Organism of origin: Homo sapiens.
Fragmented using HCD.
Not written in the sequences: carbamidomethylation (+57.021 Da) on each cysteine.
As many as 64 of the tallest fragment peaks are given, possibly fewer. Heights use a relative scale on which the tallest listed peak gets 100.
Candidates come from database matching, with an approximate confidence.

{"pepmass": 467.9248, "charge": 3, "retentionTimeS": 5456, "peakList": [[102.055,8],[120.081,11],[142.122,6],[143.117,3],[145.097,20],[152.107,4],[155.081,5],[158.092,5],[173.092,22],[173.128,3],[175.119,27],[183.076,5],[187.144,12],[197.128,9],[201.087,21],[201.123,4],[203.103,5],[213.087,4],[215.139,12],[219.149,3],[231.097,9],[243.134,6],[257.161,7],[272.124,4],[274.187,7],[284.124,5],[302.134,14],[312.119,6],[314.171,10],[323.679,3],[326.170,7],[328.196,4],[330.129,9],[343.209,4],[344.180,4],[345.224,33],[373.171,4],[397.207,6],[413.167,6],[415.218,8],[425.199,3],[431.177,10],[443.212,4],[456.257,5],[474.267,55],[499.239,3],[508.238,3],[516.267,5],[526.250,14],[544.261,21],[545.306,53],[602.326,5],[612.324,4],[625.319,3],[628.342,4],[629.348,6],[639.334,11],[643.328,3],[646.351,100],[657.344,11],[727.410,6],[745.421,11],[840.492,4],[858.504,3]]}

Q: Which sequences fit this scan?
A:
  LTEAELVTAEAVR - confident

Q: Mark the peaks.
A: 102.06 imm(E), 145.10 internal-TA-CO, 155.08 internal-TA-H2O, 158.09 y1-NH3+, 173.09 internal-TA, 173.13 internal-VT-CO, 175.12 y1+, 183.08 internal-EA-H2O, 187.14 a2+, 197.13 b2-H2O+, 201.09 internal-EA, 201.12 internal-VT, 203.10 internal-TE-CO, 213.09 internal-TE-H2O, 215.14 b2+, 231.10 internal-TE, 243.13 internal-EL, 257.16 y2-NH3+, 272.12 internal-AEA, 274.19 y2+, 284.12 internal-TEA-H2O, 302.13 internal-TEA, 312.12 internal-EAE-H2O, 314.17 internal-AEL, 323.68 y6++, 326.17 b3-H2O+, 328.20 y3-NH3+, 330.13 internal-EAE, 344.18 b3+, 345.22 y3+, 373.17 internal-TAEA, 397.21 b4-H2O+, 415.22 b4+, 431.18 internal-TEAE, 443.21 internal-EAEL, 456.26 y4-H2O+, 474.27 y4+, 516.27 a5+, 526.25 b5-H2O+, 544.26 b5+, 545.31 y5+, 628.34 y6-H2O+, 629.35 a6+, 639.33 b6-H2O+, 646.35 y6+, 657.34 b6+, 727.41 y7-H2O+, 745.42 y7+, 840.49 y8-H2O+, 858.50 y8+

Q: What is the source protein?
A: Cytosolic 10-formyltetrahydrofolate dehydrogenase (ALDH1L1, O75891), residues 316 to 328.

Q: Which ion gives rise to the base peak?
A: The annotation at m/z 646.351 is y6+, which stands for the last 6 residues (TAEAVR), charge 1+.

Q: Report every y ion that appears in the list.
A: y1, y2, y3, y4, y5, y6, y7 and y8.